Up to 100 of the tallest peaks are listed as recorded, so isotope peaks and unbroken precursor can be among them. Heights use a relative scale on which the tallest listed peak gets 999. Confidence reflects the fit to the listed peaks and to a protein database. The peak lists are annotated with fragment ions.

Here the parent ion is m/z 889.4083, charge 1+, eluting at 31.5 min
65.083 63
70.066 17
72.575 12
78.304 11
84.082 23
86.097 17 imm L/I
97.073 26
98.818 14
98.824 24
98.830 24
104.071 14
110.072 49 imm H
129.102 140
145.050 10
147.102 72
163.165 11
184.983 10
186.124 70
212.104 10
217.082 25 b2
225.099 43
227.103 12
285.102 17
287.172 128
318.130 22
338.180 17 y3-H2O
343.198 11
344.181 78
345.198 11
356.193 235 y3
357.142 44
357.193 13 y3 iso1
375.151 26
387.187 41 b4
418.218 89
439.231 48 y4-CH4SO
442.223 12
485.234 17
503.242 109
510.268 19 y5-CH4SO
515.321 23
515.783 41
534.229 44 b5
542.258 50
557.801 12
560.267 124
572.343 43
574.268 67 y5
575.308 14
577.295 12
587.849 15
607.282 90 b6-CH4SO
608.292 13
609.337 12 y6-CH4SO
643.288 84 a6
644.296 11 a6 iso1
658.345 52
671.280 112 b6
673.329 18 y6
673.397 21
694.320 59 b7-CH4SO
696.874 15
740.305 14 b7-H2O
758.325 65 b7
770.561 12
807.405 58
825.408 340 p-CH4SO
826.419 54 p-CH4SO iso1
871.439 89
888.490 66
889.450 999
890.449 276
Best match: SEVAM[Oxidation]HSL
Certainty: firm
Molecular formula: C36H60N10O14S
Bonds covered: 6 of 7
Source protein: Bcl-2-interacting killer (BIK, Q13323)
Location: 81-88
Species: Homo sapiens

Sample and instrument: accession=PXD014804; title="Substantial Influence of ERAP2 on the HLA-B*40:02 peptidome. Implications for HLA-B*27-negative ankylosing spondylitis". Species of origin: Homo sapiens. Experimental condition: strain: HMy2.C1R transfected with HLA-B*40:02; material: B lymphoblastoid cells; extract: HLA class I-bound peptides (W6/32 immunoaffinity, acid elution). Sample preparation did not include digestion with a protease. The instrument in this experiment was Q Exactive; ions were fragmented by HCD.